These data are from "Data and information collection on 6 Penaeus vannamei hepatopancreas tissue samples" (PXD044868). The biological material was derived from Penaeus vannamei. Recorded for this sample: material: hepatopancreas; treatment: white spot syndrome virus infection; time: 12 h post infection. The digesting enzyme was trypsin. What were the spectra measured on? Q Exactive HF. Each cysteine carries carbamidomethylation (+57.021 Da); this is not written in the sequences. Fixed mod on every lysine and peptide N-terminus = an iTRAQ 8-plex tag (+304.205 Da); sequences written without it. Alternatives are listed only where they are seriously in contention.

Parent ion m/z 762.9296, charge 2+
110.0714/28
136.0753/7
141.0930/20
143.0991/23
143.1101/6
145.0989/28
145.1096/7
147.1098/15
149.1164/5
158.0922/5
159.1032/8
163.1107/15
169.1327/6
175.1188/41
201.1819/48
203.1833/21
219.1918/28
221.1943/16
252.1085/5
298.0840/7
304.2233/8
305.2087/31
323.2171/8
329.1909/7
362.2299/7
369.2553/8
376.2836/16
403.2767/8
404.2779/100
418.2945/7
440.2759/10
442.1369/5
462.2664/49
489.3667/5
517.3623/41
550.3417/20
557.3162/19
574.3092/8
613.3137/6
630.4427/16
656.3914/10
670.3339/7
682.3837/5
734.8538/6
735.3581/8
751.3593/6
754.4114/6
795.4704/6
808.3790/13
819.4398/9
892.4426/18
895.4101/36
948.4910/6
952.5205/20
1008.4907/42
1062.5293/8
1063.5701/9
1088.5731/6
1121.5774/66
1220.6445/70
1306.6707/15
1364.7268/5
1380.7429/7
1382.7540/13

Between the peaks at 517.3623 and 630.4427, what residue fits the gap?
They sit 113.0804 apart, and that matches leucine or isoleucine (L/I) (residue mass 113.0841).

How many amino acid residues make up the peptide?
It contains 12 residues.

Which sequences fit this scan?
VIISGSSDSTVR
Probability: 99%
Other possibilities: nothing close

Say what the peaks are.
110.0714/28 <n/a>
136.0753/7 <n/a>
141.0930/20 <n/a>
143.0991/23 <n/a>
143.1101/6 <n/a>
145.0989/28 <n/a>
145.1096/7 <n/a>
147.1098/15 <n/a>
149.1164/5 <n/a>
158.0922/5 <y1-NH3>
159.1032/8 <n/a>
163.1107/15 <n/a>
169.1327/6 <n/a>
175.1188/41 <y1>
201.1819/48 <n/a>
203.1833/21 <n/a>
219.1918/28 <n/a>
221.1943/16 <n/a>
252.1085/5 <n/a>
298.0840/7 <n/a>
304.2233/8 <n/a>
305.2087/31 <n/a>
323.2171/8 <n/a>
329.1909/7 <n/a>
362.2299/7 <n/a>
369.2553/8 <n/a>
376.2836/16 <a1>
403.2767/8 <n/a>
404.2779/100 <b1>
418.2945/7 <n/a>
440.2759/10 <n/a>
442.1369/5 <n/a>
462.2664/49 <y4>
489.3667/5 <a2>
517.3623/41 <b2>
550.3417/20 <n/a>
557.3162/19 <n/a>
574.3092/8 <n/a>
613.3137/6 <n/a>
630.4427/16 <b3>
656.3914/10 <n/a>
670.3339/7 <n/a>
682.3837/5 <n/a>
734.8538/6 <n/a>
735.3581/8 <n/a>
751.3593/6 <y7>
754.4114/6 <p-NH3++>
795.4704/6 <n/a>
808.3790/13 <y8>
819.4398/9 <n/a>
892.4426/18 <n/a>
895.4101/36 <y9>
948.4910/6 <n/a>
952.5205/20 <n/a>
1008.4907/42 <y10>
1062.5293/8 <n/a>
1063.5701/9 <n/a>
1088.5731/6 <n/a>
1121.5774/66 <y11>
1220.6445/70 <n/a>
1306.6707/15 <n/a>
1364.7268/5 <n/a>
1380.7429/7 <n/a>
1382.7540/13 <n/a>